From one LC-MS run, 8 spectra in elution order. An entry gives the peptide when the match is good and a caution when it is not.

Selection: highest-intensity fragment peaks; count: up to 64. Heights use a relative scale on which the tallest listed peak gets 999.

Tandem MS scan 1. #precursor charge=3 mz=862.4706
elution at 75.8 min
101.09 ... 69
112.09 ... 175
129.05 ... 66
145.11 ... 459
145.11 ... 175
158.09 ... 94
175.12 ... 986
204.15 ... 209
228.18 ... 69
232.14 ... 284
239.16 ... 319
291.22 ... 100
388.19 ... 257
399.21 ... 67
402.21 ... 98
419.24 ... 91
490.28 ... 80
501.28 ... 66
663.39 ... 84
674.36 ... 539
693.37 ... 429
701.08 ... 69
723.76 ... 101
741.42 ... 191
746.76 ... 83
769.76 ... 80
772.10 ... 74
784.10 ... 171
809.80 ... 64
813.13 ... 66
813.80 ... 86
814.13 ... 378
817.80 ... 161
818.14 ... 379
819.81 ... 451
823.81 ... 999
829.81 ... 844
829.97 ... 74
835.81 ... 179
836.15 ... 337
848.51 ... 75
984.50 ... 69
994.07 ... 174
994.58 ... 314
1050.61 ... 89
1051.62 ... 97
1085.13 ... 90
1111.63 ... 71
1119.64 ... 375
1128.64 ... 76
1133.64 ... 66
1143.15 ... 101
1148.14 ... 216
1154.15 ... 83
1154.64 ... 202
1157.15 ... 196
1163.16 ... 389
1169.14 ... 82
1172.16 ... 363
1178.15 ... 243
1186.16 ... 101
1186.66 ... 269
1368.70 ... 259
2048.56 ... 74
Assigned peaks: y1+ (175.12), y3+ (419.24), y4+ (490.28), y6+ (674.36), y9++ (501.28), y13++ (693.37), y16++ (994.07), y17++ (1050.61), b1+ (232.14), y1-NH3+ (158.09), y3-NH3+ (402.21), y9-NH3+ (984.50), y13-NH3+ (1368.70), y18-H3PO4++ (1085.13), y19-H3PO4++ (1128.64), y19-NH3++ (1169.14), b3-H3PO4+ (388.19), b19-H3PO4++ (1157.15), a1+ (204.15), p-H3PO4+++ (829.81), imm R-NH3 (112.09), tag ion (145.11), y16++ iso1 (994.58)
First choice: [+144.1021]-SSS[+79.9663]LGK[+144.1021]K[+144.1021]PSSLGNRPSAPFR (moderate); else [+144.1021]-SS[+79.9663]SLGK[+144.1021]K[+144.1021]PSSLGNRPSAPFR (very weak)
Protein: G-protein coupled receptor family C group 5 member B (Gprc5b, Q923Z0)
Species: Mus musculus

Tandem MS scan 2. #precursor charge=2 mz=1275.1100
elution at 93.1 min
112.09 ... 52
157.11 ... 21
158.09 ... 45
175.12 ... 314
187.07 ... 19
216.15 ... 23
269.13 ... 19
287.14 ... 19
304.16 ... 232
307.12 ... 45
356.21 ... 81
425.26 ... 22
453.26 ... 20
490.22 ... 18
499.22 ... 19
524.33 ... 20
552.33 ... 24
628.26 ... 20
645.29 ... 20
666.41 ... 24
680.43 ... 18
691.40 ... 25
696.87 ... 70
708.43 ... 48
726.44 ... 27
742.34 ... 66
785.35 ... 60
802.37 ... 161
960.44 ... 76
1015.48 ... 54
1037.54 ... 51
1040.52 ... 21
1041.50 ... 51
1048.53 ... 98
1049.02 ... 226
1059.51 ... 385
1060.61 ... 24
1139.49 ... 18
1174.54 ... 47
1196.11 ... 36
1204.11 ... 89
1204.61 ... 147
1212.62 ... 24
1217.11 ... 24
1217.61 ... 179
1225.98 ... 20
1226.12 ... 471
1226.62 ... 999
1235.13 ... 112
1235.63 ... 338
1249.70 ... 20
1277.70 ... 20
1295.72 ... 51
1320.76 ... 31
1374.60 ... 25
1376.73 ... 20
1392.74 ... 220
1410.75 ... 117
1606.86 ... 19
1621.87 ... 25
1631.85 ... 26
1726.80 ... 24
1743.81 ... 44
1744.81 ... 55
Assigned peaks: y1+ (175.12), y2+ (304.16), y4+ (490.22), y8+ (802.37), y10+ (960.44), y11+ (1059.51), y12+ (1174.54), y14+ (1374.60), y18+ (1743.81), y21++ (1048.53), b1+ (216.15), y1-H2O+ (157.11), y1-NH3+ (158.09), y2-NH3+ (287.14), y8-NH3+ (785.35), y11-H2O+ (1041.50), y18-NH3+ (1726.80), b3-H3PO4+ (356.21), b4-H3PO4+ (453.26), b5-H3PO4+ (552.33), b6-H3PO4+ (708.43), b12-H3PO4+ (1277.70), b13-H3PO4+ (1392.74), b13-H3PO4++ (696.87), p-H3PO4++ (1226.12), internal GE (187.07), internal PTGGGE (499.22), imm R-NH3 (112.09), y21++ iso1 (1049.02), p-H3PO4++ iso1 (1226.62), y18+ iso1 (1744.81)
First choice: [+144.1021]-AAS[+79.9663]PVRGAQLAEDVGTPTGGGEER (very strong)
Mods: an iTRAQ 4-plex tag on the N-terminus and phosphorylation on S3
Share of listed intensity explained: 69%

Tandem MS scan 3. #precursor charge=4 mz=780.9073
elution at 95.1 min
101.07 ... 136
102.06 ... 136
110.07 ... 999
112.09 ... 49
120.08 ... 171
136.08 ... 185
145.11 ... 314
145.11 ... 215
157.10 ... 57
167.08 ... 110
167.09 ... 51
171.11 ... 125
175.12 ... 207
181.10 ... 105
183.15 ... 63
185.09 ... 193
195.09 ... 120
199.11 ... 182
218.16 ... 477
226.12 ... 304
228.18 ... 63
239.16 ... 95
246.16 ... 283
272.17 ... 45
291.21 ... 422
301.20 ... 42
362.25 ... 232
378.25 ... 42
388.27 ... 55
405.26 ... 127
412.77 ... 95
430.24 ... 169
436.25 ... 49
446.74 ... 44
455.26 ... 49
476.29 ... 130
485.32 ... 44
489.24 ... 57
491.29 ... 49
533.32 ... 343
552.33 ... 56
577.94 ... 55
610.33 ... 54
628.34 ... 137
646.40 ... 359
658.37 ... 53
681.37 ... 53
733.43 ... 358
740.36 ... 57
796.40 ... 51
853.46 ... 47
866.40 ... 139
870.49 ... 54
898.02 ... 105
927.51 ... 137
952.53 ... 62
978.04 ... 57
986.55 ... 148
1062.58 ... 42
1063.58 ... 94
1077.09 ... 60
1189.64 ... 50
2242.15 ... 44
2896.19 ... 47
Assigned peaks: y1+ (291.21), y2+ (362.25), y3+ (476.29), y4+ (533.32), y5+ (646.40), y6+ (733.43), y7+ (870.49), y8+ (927.51), b1+ (246.16), b3+ (430.24), b5+ (628.34), b7+ (853.46), y8-H2O++ (455.26), y18-H3PO4++ (986.55), b5-H2O+ (610.33), b20-H3PO4++ (1077.09), a1+ (218.16), internal PS-CO (157.10), internal PS-H2O (167.08), internal GH-CO (167.09), internal LG (171.11), internal PT-H2O (181.10), internal PS (185.09), internal GH (195.09), internal PT (199.11), internal PQ (226.12), imm Q (101.07), imm H (110.07), imm R-NH3 (112.09), tag ion (145.11)
First choice: [+144.1021]-TPSPTPQPTS[+79.9663]PQRSPSPLLGHSLGNAK[+144.1021] (very weak); else [+144.1021]-TPSPTPQPTSPQRS[+79.9663]PSPLLGHSLGNAK[+144.1021] (very weak); else [+144.1021]-TPSPTPQPTSPQRSPS[+79.9663]PLLGHSLGNAK[+144.1021] (very weak)
Protein: Microtubule-associated serine/threonine-protein kinase 4 (Mast4, Q811L6)
Species: Mus musculus

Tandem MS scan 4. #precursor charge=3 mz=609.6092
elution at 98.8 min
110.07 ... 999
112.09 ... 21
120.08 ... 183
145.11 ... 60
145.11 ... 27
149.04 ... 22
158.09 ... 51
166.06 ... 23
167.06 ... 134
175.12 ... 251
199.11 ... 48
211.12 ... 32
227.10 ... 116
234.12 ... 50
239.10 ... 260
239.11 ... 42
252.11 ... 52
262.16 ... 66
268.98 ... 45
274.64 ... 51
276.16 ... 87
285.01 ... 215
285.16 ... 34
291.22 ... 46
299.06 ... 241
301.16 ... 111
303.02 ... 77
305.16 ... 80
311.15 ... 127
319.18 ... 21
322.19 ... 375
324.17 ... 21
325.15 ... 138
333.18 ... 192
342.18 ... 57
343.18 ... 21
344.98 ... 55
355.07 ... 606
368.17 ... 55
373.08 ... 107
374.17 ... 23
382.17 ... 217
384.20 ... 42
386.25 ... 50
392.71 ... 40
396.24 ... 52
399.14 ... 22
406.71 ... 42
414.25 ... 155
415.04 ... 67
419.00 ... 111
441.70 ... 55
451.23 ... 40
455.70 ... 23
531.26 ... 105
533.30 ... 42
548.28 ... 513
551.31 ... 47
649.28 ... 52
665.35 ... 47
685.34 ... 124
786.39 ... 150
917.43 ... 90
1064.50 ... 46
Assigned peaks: y1+ (175.12), y2+ (322.19), y3+ (451.23), y4+ (548.28), y4++ (274.64), y5+ (685.34), y5++ (343.18), y6+ (786.39), y7+ (917.43), y8+ (1064.50), b2+ (399.14), b4+ (649.28), b4++ (325.15), b5++ (382.17), b6++ (455.70), y1-NH3+ (158.09), y2-NH3+ (305.16), y4-NH3+ (531.26), b2-H3PO4+ (301.16), b3-H3PO4+ (414.25), b4-H3PO4+ (551.31), b4-H3PO4++ (276.16), b5-H3PO4+ (665.35), b5-H3PO4++ (333.18), b6-H3PO4++ (406.71), internal PE-CO (199.11), internal TH-CO (211.12), internal PE (227.10), internal TH (239.11), internal HN (252.11), internal PEF (374.17), imm H (110.07), imm R-NH3 (112.09), imm F (120.08), tag ion (145.11)
First choice: [+144.1021]-S[+79.9663]SIHNFMTHPEFR (weak); else [+144.1021]-SS[+79.9663]IHNFMTHPEFR (weak)
Protein: Plasma membrane calcium-transporting ATPase 1 (Atp2b1, G5E829)
Species: Mus musculus

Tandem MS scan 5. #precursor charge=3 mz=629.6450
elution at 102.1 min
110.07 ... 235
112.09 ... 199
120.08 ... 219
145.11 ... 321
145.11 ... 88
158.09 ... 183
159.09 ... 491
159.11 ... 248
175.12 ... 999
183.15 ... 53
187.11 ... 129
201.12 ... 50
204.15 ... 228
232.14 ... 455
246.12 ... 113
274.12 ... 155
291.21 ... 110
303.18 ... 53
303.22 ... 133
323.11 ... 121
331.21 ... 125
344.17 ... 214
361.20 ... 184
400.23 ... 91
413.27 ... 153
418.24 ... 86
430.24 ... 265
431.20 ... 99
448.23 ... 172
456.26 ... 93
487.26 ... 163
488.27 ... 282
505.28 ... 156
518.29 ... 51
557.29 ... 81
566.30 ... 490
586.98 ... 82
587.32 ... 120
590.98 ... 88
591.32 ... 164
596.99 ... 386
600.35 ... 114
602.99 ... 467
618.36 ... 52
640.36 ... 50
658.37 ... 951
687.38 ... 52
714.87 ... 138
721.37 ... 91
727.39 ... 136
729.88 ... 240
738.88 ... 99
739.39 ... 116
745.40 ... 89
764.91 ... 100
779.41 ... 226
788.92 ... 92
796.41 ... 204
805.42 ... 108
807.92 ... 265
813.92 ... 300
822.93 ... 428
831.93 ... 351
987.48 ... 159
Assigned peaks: y1+ (175.12), y2+ (361.20), y3+ (448.23), y5+ (658.37), b1+ (232.14), b2+ (331.21), b3+ (418.24), b4+ (505.28), b5+ (618.36), b8++ (488.27), y1-NH3+ (158.09), y2-NH3+ (344.17), y3-NH3+ (431.20), y5-H2O+ (640.36), y6-H3PO4+ (727.39), y13-H3PO4++ (729.88), y14-H3PO4++ (779.41), b3-H2O+ (400.23), b4-H2O+ (487.26), b5-H2O+ (600.35), b6-H2O+ (687.38), b10-H3PO4++ (566.30), b14-H3PO4++ (807.92), a1+ (204.15), a2+ (303.22), p-H3PO4+++ (596.99), internal VS-CO (159.11), internal VS (187.11), internal SL (201.12), internal SW-CO (246.12), internal SW (274.12), imm R-NH3 (112.09), imm W (159.09), tag ion (145.11)
First choice: [+144.1021]-SVSSLSNRSS[+79.9663]PLSWR (moderate); else [+144.1021]-SVSSLSNRS[+79.9663]SPLSWR (very weak)
Protein: Neuron navigator 1 (Nav1, Q8CH77)
Species: Mus musculus

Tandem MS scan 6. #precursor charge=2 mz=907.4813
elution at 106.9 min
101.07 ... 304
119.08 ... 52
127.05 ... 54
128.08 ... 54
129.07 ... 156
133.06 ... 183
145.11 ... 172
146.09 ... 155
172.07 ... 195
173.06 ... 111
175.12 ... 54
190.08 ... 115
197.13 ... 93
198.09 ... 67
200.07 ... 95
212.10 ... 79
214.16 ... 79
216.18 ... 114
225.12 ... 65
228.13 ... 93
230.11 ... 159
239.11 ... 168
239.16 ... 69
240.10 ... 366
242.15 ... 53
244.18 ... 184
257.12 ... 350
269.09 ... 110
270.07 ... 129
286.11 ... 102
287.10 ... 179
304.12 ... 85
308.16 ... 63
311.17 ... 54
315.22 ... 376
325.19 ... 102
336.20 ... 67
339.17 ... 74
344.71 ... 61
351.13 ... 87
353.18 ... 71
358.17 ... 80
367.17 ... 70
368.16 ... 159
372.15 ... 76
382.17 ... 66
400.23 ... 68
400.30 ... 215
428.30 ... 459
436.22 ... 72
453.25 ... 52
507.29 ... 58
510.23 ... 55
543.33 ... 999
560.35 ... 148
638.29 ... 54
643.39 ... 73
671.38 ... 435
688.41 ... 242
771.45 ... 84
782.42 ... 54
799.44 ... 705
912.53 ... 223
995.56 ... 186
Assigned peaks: y1+ (133.06), y2+ (190.08), y3+ (304.12), b1+ (244.18), b2+ (315.22), b3+ (428.30), b4+ (543.33), b5+ (671.38), b6+ (799.44), b7+ (912.53), y2-H2O+ (172.07), y2-NH3+ (173.06), y3-H2O+ (286.11), y3-NH3+ (287.10), b6-NH3+ (782.42), b8-H2O+ (995.56), a1+ (216.18), a3+ (400.30), a5+ (643.39), a6+ (771.45), internal TQ-H2O (212.10), internal QL-CO (214.16), internal LN (228.13), internal TQ (230.11), internal QL (242.15), internal QQ (257.12), internal TQQ (358.17), internal DQQ (372.15), imm Q (101.07), tag ion (145.11)
First choice: [+144.1021]-VAIDQQLTQQQLNGN (very strong)
Mods: an iTRAQ 4-plex tag on the N-terminus
Share of listed intensity explained: 66%
Protein: PHD finger protein 6 (Phf6, Q9D4J7)
Species: Mus musculus

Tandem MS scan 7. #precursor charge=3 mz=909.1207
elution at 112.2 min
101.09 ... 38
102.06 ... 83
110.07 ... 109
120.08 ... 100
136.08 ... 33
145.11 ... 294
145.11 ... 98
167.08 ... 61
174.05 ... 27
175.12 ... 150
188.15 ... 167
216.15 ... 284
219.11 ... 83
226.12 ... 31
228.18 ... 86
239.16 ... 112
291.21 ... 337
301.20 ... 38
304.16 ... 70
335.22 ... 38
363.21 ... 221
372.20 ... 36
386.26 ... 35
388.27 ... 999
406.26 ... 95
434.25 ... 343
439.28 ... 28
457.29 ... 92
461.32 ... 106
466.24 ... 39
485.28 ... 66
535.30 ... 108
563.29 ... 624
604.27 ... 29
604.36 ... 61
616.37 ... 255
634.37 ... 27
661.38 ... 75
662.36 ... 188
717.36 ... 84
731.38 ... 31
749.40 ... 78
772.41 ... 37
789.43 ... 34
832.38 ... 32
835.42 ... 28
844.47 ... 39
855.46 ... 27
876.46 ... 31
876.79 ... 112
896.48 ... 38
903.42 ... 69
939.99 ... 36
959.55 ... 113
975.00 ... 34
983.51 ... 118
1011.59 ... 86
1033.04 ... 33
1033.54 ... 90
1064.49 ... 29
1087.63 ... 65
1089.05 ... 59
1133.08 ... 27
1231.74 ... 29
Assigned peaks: y1+ (291.21), y2+ (388.27), b1+ (216.15), b2+ (363.21), b3+ (434.25), b4+ (563.29), b5+ (662.36), b6+ (749.40), y3-H3PO4+ (457.29), y4-H3PO4+ (604.36), y5-H3PO4+ (661.38), y6-H3PO4+ (789.43), y8-H3PO4+ (959.55), y9-H3PO4+ (1231.74), y9-H3PO4++ (616.37), y14-H3PO4++ (896.48), y15-H3PO4++ (939.99), y16-H3PO4++ (983.51), y17-H3PO4++ (1033.04), y19-H3PO4++ (1133.08), b6-H2O+ (731.38), b16-H2O++ (975.00), a1+ (188.15), a2+ (335.22), a3+ (406.26), a4+ (535.30), a5+ (634.37), p-H3PO4+++ (876.46), internal FA (219.11), imm E (102.06), imm F (120.08), tag ion (145.11)
First choice: [+144.1021]-AFAEVSSTETNDK[+144.1021]GLQGFS[+79.9663]PK[+144.1021] (very strong)
Mods: an iTRAQ 4-plex tag on the N-terminus, an iTRAQ 4-plex tag on K13, phosphorylation on S19 and an iTRAQ 4-plex tag on K21
Share of listed intensity explained: 72%
Protein: Kinesin-like protein KIF15 (Kif15, Q6P9L6)
Species: Mus musculus

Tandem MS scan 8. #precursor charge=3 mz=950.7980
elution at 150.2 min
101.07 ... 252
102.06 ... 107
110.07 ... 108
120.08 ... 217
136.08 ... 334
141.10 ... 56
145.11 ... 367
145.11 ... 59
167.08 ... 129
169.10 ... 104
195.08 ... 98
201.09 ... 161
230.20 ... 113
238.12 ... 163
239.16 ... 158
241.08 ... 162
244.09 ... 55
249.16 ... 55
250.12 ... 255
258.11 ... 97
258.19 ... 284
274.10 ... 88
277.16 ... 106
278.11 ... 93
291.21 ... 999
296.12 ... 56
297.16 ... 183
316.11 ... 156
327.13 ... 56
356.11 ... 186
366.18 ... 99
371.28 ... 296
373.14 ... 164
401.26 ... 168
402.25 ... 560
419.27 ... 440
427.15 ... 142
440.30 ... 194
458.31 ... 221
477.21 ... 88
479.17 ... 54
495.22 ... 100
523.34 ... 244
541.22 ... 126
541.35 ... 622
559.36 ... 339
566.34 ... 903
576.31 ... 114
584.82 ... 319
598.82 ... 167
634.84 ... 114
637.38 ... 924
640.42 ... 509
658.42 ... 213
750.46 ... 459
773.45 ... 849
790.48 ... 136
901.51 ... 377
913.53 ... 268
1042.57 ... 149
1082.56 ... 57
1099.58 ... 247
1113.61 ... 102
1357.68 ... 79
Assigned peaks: y1+ (291.21), y2+ (419.27), y3+ (566.34), y4+ (637.38), y5+ (750.46), y6+ (913.53), y7+ (1042.57), y8+ (1113.61), y10+ (1357.68), b1+ (258.19), b2+ (371.28), b3+ (458.31), b4+ (559.36), b5+ (658.42), b6+ (773.45), b7+ (901.51), y2-H2O+ (401.26), y2-NH3+ (402.25), b3-H2O+ (440.30), b4-H2O+ (541.35), b5-H2O+ (640.42), b9-H3PO4+ (1099.58), a1+ (230.20), internal PA-CO (141.10), internal PA (169.10), internal AE (201.09), internal DQ (244.09), internal YL-CO (249.16), internal QE (258.11), internal YL (277.16), internal PAQ (297.16), internal EDA (316.11), internal DQE (373.14), internal DAEY (479.17), internal PAQED (541.22), imm Q (101.07), imm E (102.06), imm F (120.08), imm Y (136.08), tag ion (145.11)
First choice: [+144.1021]-LLSTVDQES[+79.9663]PAQEDAEYLAFQK[+144.1021] (very strong)
Mods: an iTRAQ 4-plex tag on the N-terminus, phosphorylation on S9 and an iTRAQ 4-plex tag on K22
Share of listed intensity explained: 79%
Protein: Zinc finger CCCH-type with G patch domain-containing protein (Zgpat, Q8VDM1)
Species: Mus musculus

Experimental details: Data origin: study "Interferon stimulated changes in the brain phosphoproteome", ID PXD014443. Sample species: Mus musculus. Experimental condition: material: primary astrocytes; extract: singly phosphorylated peptides; fraction: 2. The proteins were cleaved with trypsin. The instrument was Q Exactive.